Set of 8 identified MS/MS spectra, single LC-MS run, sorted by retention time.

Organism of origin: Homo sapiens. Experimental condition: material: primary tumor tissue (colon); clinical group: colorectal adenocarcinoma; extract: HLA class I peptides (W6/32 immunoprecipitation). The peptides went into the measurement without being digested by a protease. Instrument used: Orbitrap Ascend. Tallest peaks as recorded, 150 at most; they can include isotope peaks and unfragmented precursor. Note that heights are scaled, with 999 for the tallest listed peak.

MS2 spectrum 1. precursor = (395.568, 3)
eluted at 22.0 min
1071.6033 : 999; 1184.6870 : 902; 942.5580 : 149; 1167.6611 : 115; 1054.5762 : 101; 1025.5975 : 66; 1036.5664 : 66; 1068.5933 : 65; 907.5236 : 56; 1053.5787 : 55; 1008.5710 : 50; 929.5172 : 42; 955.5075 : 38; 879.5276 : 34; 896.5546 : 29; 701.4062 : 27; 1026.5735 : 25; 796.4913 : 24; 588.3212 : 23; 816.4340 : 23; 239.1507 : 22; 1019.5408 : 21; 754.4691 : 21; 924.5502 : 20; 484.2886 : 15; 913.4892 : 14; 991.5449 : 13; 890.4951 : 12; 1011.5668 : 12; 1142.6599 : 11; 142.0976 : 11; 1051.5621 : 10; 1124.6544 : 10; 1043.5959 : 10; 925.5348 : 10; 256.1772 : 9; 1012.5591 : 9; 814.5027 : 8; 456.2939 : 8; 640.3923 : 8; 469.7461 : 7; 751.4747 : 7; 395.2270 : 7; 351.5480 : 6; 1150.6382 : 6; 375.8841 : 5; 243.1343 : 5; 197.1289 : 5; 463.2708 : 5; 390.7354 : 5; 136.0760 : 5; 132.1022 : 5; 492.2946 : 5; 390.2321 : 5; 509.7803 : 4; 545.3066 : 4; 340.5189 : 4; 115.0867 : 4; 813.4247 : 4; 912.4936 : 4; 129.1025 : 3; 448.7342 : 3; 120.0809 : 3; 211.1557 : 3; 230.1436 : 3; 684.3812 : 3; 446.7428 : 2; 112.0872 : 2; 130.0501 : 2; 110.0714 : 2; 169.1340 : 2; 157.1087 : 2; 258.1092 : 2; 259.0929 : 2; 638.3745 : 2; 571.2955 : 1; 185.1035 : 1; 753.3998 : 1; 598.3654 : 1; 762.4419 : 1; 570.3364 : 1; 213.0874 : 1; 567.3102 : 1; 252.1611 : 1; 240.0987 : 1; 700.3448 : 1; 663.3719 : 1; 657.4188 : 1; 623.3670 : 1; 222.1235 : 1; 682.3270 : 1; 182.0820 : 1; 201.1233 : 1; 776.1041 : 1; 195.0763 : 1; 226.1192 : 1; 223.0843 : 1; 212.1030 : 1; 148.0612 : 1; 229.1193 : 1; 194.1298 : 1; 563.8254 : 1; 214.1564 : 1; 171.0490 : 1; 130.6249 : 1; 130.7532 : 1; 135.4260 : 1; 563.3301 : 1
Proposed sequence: VRVERRQEL (probable)
Elemental formula: C49H89N19O15
Theoretical neutral mass: 1183.6786 Da
Matched intensity: 40%
Species: Homo sapiens
Peak identities: Imm-R-NH3 at 112.0872 | b2-NH3++ at 120.0809 | y1 at 132.1022 | b2-NH3 at 239.1507 | y2-H2O at 243.1343 | b2 at 256.1772 | b6-NH3++ at 390.2321 | a4 at 456.2939 | b4 at 484.2886 | y4 at 545.3066 | b5-NH3 at 623.3670 | b5 at 640.3923 | y5-NH3 at 684.3812 | y5 at 701.4062 | b6 at 796.4913 | y6-NH3 at 813.4247 | a7 at 896.5546 | b7-NH3 at 907.5236 | y7-NH3 at 912.4936 | b7 at 924.5502 | y7 at 929.5172 | b8-NH3 at 1036.5664 | y8-NH3 at 1068.5933 | precursor at 1184.6870

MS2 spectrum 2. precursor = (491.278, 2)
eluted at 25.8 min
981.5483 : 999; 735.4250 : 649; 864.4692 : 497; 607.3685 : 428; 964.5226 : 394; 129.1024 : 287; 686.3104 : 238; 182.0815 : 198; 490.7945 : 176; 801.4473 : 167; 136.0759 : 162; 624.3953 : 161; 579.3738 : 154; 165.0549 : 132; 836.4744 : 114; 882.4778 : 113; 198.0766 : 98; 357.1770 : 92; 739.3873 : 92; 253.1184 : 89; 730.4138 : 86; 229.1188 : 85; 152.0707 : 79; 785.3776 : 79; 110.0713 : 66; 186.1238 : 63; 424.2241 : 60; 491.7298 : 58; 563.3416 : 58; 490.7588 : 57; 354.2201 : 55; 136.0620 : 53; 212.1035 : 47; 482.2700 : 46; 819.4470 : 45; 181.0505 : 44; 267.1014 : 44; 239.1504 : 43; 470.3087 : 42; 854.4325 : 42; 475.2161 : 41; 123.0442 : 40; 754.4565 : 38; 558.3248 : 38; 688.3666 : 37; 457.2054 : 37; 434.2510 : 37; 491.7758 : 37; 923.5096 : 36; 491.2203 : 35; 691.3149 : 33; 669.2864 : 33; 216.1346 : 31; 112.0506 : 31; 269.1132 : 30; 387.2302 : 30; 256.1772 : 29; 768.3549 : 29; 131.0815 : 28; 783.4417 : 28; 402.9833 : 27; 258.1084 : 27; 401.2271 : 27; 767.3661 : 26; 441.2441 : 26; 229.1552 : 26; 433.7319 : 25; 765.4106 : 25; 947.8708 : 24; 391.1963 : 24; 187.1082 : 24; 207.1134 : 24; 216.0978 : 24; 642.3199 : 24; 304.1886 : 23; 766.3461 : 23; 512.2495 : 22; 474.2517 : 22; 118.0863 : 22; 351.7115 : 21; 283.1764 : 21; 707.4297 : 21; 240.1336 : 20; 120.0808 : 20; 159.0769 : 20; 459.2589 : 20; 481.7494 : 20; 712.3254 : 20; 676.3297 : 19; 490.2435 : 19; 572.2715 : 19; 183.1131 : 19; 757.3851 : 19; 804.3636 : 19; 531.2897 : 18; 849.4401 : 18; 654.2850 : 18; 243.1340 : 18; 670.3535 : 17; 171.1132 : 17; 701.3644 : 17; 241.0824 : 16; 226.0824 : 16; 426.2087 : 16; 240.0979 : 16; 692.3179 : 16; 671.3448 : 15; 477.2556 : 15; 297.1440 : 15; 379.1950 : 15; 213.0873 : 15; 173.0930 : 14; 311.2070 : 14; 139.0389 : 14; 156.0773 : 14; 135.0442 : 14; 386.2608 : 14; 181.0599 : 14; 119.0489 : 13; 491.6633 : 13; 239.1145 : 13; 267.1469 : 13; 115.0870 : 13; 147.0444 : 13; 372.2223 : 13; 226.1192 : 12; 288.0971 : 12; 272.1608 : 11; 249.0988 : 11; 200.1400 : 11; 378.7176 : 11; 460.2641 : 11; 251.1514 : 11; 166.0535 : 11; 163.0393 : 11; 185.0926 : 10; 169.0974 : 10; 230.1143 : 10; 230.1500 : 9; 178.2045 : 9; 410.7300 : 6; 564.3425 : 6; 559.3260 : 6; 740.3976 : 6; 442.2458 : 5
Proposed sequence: VRITHQEV (secure)
Elemental formula: C42H72N14O13
Theoretical neutral mass: 980.5403 Da
Matched intensity: 41%
Species: Homo sapiens
Peak identities: Imm-H at 110.0713 | y1 at 118.0863 | y2-H2O at 229.1188 | b2-NH3 at 239.1504 | b2 at 256.1772 | b5++ at 304.1886 | y3-H2O at 357.1770 | b7-NH3++ at 424.2241 | b4 at 470.3087 | precursor-H2O++ at 482.2700 | y4 at 512.2495 | a5 at 579.3738 | b5 at 607.3685 | a6 at 707.4297 | b6 at 735.4250 | a7 at 836.4744 | b7 at 864.4692 | y7 at 882.4778 | precursor at 981.5483

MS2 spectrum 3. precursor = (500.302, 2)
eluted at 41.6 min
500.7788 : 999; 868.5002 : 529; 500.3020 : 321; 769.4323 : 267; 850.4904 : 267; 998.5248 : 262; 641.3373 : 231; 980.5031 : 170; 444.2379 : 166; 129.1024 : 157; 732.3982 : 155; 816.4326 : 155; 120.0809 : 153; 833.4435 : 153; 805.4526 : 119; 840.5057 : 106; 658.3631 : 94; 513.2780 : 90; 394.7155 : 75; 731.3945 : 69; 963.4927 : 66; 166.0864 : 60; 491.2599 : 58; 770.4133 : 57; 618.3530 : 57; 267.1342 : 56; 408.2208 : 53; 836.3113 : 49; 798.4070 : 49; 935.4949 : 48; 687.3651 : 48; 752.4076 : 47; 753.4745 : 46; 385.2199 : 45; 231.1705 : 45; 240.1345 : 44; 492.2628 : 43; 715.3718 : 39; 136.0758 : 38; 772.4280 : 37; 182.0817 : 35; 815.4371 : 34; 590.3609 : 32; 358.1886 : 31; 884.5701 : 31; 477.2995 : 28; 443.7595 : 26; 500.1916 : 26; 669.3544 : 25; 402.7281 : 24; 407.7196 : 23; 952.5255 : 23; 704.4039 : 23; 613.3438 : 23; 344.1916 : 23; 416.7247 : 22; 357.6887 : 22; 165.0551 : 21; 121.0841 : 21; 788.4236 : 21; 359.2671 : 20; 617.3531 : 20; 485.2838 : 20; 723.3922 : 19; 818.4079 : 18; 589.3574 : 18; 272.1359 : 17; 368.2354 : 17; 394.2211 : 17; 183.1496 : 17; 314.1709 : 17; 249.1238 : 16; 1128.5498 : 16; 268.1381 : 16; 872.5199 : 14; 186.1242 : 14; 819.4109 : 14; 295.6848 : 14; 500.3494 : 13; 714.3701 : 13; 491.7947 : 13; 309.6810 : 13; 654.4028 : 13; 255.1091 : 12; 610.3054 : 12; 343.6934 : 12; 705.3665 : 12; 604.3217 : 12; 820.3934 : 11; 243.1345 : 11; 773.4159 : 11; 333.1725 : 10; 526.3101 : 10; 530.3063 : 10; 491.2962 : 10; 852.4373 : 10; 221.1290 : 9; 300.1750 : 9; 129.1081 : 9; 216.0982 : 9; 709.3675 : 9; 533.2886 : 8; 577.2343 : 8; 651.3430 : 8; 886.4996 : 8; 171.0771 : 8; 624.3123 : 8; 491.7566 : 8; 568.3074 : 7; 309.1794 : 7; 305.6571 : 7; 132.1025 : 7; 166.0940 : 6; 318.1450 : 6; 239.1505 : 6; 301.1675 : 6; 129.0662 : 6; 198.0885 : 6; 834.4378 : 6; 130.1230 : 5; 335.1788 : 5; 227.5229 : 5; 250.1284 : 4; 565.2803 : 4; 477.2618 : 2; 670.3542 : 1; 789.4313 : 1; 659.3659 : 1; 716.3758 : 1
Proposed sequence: DRLGAQKVL (secure)
Elemental formula: C43H78N14O13
Theoretical neutral mass: 998.5873 Da
Matched intensity: 31%
Species: Homo sapiens
Peak identities: y1 at 132.1025 | y2 at 231.1705 | b2-NH3 at 255.1091 | b2 at 272.1359 | y3 at 359.2671 | b3 at 385.2199 | a5 at 485.2838 | precursor-H2O++ at 491.2962 | precursor++ at 500.3020 | b5 at 513.2780 | a6 at 613.3438 | b6-NH3 at 624.3123 | b6 at 641.3373 | b7-NH3 at 752.4076 | b7 at 769.4323 | a8 at 840.5057 | b8-H2O at 850.4904 | b8 at 868.5002 | y8 at 884.5701

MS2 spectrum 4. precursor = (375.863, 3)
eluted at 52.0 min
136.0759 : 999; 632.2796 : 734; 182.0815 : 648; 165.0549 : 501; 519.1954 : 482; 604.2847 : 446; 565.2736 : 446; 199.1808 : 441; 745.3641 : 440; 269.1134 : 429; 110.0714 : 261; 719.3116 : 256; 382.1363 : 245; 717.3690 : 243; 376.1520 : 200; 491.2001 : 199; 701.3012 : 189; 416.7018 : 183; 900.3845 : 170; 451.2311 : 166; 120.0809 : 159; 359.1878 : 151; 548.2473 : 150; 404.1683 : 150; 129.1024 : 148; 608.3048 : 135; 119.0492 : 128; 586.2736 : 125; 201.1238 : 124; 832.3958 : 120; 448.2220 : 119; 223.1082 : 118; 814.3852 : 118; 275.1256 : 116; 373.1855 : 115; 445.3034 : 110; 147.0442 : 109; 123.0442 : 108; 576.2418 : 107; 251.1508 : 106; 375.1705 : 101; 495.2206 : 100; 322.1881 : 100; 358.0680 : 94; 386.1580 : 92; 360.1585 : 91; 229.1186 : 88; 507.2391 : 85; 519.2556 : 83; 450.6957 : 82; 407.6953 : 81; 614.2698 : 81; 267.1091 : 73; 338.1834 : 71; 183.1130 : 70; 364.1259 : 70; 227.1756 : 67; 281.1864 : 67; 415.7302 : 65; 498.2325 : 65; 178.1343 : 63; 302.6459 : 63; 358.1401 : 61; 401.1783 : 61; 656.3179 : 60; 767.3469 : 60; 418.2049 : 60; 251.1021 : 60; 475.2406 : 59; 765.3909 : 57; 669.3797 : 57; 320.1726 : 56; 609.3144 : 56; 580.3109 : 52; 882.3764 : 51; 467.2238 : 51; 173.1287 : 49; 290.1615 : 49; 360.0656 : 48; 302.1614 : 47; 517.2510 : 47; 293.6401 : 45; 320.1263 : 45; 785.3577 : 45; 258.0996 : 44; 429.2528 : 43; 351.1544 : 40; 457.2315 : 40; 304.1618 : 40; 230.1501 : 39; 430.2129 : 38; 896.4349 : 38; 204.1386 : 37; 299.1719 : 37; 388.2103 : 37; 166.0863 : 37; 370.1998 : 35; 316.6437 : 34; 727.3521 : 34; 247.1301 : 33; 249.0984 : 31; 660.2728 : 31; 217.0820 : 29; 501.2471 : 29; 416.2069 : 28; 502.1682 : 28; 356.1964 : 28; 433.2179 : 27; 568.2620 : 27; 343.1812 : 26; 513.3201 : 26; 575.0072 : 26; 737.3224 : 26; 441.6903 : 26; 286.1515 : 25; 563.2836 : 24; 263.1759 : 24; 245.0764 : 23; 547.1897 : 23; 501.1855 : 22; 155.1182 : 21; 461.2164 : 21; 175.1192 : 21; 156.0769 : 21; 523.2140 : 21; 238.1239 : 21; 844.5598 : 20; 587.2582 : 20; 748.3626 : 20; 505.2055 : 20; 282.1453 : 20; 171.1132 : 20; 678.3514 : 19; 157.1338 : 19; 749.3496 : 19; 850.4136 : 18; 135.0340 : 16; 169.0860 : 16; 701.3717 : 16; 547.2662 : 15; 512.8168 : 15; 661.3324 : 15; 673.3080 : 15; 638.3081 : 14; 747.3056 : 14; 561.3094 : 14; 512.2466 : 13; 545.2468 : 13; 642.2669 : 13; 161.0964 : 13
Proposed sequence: TKMSLNERF (probable)
Elemental formula: C48H80N14O15S
Theoretical neutral mass: 1124.5648 Da
Matched intensity: 10%
Species: Homo sapiens
Peak identities: Imm-F at 120.0809 | y1 at 166.0863 | b2 at 230.1501 | y2 at 322.1881 | b3-H2O at 343.1812 | b4-H2O at 430.2129 | y3-H2O at 433.2179 | b4 at 448.2220 | y3 at 451.2311 | y4-H2O at 547.2662 | y4-NH3 at 548.2473 | b5 at 561.3094 | y4 at 565.2736 | y5-NH3 at 661.3324 | y6-NH3 at 748.3626 | y6 at 765.3909 | y7 at 896.4349
Another precursor seems to contribute: LLDEHHISY, 3+, precursor 376.19. Ions: y1 at 182.0815 | b2 at 227.1756 | y2 at 269.1134 | y4 at 519.2556 | b5 at 608.3048 | y5 at 656.3179 | b6 at 745.3641 | y6 at 785.3577 | y7 at 900.3845

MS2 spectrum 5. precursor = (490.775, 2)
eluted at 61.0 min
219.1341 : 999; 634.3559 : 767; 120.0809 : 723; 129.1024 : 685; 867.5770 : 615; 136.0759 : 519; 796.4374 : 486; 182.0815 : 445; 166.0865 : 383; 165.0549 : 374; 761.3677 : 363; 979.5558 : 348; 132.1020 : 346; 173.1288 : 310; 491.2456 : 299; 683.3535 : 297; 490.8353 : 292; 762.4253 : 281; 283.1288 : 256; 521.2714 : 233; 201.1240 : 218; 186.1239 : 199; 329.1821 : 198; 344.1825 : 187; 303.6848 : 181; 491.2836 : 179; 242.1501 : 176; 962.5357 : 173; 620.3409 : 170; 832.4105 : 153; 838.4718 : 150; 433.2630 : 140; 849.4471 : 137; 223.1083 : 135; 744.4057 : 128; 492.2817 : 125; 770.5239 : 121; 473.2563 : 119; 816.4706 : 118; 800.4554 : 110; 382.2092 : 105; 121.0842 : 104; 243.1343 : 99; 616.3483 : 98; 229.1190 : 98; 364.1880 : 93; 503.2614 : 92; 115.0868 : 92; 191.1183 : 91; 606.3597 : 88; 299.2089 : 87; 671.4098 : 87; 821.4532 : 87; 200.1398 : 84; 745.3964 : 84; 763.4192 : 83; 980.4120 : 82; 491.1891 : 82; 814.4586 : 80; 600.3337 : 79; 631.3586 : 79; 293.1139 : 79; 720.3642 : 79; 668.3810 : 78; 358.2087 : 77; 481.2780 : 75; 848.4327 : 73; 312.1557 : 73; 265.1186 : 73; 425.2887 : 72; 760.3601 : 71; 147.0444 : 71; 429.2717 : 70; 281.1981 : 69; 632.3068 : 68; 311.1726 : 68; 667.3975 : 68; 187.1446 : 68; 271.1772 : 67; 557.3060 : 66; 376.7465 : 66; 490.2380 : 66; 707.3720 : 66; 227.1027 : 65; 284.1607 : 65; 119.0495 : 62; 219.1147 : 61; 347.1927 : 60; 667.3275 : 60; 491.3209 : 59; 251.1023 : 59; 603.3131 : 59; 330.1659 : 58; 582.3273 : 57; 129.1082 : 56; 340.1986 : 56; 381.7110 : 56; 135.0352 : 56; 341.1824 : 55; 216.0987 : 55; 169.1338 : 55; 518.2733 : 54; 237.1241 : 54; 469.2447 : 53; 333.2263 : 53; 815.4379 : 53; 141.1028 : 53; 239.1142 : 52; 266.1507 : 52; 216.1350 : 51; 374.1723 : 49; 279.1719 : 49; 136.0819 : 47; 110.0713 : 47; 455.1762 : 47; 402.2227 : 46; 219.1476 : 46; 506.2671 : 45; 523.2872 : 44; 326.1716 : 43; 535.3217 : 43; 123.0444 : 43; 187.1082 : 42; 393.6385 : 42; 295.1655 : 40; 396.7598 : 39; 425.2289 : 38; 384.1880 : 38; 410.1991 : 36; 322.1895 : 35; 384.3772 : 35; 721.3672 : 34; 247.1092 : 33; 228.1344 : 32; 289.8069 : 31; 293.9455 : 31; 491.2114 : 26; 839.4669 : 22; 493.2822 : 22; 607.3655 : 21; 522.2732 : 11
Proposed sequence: AAKSYIQSL (secure)
Elemental formula: C44H73N11O14
Theoretical neutral mass: 979.5338 Da
Matched intensity: 27%
Species: Homo sapiens
Peak identities: a2 at 115.0868 | y1 at 132.1020 | Imm-Y at 136.0759 | y2-H2O at 201.1240 | y2 at 219.1341 | b3 at 271.1772 | y3-H2O at 329.1821 | y3-NH3 at 330.1659 | b4-H2O at 340.1986 | b4-NH3 at 341.1824 | y3 at 347.1927 | b4 at 358.2087 | int(SYI) at 364.1880 | b7++ at 381.7110 | b8++ at 425.2289 | int(KSYI) at 492.2817 | int(KSYI) iso1 at 493.2822 | b5-H2O at 503.2614 | b5 at 521.2714 | b5 iso1 at 522.2732 | a6 at 606.3597 | a6 iso1 at 607.3655 | b6-H2O at 616.3483 | b6 at 634.3559 | b7-H2O at 744.4057 | a8 at 821.4532 | y7 at 838.4718 | b8 at 849.4471

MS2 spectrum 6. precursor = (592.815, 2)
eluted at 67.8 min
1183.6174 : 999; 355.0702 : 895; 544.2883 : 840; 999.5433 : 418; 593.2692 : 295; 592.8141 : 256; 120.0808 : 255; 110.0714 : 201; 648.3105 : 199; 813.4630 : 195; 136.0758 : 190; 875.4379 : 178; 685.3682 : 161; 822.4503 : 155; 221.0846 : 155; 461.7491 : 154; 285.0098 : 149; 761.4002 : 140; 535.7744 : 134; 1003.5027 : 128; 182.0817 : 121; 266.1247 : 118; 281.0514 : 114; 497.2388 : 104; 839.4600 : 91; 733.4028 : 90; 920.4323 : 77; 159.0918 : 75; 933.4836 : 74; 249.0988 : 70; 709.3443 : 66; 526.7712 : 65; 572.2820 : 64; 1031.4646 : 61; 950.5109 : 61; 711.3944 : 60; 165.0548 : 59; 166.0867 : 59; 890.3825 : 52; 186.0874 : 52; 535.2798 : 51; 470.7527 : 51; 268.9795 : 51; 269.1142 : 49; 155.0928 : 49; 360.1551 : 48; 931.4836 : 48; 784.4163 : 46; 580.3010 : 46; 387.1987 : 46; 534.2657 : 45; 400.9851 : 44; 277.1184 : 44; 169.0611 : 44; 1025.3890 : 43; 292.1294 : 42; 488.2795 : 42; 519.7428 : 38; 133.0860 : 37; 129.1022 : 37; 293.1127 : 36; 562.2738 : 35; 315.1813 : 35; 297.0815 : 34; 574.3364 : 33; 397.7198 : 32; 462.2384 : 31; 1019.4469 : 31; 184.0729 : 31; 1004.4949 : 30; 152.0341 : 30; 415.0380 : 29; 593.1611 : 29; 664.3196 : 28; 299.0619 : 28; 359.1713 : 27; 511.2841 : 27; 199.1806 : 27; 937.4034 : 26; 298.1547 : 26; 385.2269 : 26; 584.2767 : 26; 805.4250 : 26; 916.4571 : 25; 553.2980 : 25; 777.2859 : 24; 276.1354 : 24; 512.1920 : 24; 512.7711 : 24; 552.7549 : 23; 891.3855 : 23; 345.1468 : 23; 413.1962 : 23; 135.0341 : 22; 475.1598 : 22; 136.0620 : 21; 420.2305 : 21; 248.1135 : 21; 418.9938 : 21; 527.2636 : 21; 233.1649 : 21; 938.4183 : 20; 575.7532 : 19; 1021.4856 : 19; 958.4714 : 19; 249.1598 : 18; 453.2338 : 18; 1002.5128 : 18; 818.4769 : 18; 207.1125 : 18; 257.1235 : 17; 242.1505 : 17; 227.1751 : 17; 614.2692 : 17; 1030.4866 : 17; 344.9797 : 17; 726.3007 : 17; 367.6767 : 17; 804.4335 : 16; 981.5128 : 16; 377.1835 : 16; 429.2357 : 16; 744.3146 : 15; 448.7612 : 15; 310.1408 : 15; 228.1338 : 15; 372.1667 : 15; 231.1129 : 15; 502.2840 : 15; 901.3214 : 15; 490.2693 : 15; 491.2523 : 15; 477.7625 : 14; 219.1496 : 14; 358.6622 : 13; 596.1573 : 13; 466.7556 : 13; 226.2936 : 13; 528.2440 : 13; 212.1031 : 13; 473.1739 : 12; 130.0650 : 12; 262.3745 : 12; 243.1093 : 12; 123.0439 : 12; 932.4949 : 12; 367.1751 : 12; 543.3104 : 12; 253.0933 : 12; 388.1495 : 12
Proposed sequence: GQWKIRAYY (secure)
Elemental formula: C57H81N15O13
Theoretical neutral mass: 1183.6138 Da
Matched intensity: 16%
Species: Homo sapiens
Peak identities: Imm-Y at 136.0758 | Imm-W at 159.0918 | b2-NH3 at 169.0611 | y1 at 182.0817 | b2 at 186.0874 | y2 at 345.1468 | b3 at 372.1667 | b6++ at 385.2269 | y4 at 572.2820 | precursor++ at 592.8141 | y5 at 685.3682 | y6 at 813.4630 | y7 at 999.5433
Another precursor seems to contribute: RTEFNLNQY, 2+, precursor 592.79. Ions: y2 at 310.1408 | b3 at 387.1987 | b4 at 534.2657 | b5 at 648.3105 | b6 at 761.4002 | b7 at 875.4379 | b8 at 1003.5027

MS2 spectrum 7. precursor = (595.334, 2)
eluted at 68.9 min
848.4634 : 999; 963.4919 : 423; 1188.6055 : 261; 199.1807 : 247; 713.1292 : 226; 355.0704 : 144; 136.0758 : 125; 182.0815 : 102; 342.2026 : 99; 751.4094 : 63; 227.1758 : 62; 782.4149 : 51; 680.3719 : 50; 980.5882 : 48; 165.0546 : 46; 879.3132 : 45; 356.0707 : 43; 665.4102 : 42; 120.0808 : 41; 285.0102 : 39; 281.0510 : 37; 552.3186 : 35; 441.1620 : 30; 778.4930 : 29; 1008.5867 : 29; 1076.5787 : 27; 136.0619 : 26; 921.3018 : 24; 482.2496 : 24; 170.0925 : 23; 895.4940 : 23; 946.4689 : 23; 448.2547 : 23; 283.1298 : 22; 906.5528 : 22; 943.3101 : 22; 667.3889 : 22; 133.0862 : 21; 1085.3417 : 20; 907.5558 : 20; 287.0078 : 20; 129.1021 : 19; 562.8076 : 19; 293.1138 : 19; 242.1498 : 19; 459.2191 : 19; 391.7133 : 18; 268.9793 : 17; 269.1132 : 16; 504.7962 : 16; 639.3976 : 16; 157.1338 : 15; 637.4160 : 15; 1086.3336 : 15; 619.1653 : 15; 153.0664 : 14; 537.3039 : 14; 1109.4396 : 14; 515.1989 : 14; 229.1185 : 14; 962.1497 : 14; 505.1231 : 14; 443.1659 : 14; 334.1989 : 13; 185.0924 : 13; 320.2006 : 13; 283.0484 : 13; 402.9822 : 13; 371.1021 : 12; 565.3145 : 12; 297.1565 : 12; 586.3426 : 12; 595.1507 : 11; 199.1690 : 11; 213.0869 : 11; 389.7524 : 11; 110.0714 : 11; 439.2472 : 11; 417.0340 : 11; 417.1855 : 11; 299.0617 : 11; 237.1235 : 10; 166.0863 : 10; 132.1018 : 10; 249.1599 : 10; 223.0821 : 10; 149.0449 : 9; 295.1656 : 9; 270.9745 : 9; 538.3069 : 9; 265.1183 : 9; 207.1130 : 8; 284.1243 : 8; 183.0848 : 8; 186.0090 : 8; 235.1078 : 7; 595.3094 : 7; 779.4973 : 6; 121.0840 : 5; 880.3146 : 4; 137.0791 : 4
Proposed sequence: LLDPAQRTLY (secure)
Elemental formula: C54H88N14O16
Theoretical neutral mass: 1188.6503 Da
Matched intensity: 57%
Peak identities: Imm-Y at 136.0758 | Imm-Y iso1 at 137.0791 | y1 at 182.0815 | y1 iso1 at 183.0848 | int(DP-CO) at 185.0924 | a2 at 199.1807 | int(DP) at 213.0869 | b2 at 227.1758 | int(LD) at 229.1185 | int(DPA) at 284.1243 | y2 at 295.1656 | int(PAQ) at 297.1565 | b3 at 342.2026 | b8++ at 448.2547 | y8++ at 482.2496 | b9++ at 504.7962 | y4 at 552.3186 | int(PAQRTL) at 667.3889 | y5 at 680.3719 | y6 at 751.4094 | y7 at 848.4634 | b8 at 895.4940 | y8-NH3 at 946.4689 | y8 at 963.4919 | a9 at 980.5882 | b9 at 1008.5867 | y9 at 1076.5787

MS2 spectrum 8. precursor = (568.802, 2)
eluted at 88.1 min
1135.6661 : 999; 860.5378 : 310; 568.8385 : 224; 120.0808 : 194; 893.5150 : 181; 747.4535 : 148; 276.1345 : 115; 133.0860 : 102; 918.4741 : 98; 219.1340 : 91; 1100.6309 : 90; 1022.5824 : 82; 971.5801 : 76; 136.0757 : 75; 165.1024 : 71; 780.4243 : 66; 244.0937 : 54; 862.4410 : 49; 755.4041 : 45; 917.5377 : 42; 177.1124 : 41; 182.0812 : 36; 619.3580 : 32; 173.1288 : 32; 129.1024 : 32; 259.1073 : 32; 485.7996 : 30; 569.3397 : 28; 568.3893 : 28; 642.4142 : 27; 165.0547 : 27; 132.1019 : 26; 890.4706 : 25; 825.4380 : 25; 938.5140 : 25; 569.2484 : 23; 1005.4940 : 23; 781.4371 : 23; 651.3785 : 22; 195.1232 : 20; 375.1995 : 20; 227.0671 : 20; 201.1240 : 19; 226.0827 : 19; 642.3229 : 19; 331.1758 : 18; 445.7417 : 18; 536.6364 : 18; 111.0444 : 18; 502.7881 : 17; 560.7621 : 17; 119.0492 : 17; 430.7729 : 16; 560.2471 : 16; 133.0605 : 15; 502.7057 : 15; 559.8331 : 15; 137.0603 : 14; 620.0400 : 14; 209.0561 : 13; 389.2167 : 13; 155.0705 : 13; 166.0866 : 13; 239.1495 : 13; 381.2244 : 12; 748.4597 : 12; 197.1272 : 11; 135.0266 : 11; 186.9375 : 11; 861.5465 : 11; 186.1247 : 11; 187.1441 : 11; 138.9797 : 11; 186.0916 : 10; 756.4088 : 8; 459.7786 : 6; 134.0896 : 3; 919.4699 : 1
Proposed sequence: DQLERLYSL (secure)
Elemental formula: C50H81N13O17
Theoretical neutral mass: 1135.5873 Da
Matched intensity: 19%
Species: Homo sapiens
Peak identities: y1 at 132.1019 | Imm-Y at 136.0757 | y2-H2O at 201.1240 | y2 at 219.1340 | b2-H2O at 226.0827 | b2-NH3 at 227.0671 | b2 at 244.0937 | b5 at 642.3229 | y5 at 651.3785 | b6 at 755.4041 | b6 iso1 at 756.4088 | y6 at 780.4243 | a7 at 890.4706 | y7 at 893.5150 | b7 at 918.4741 | b7 iso1 at 919.4699 | b8 at 1005.4940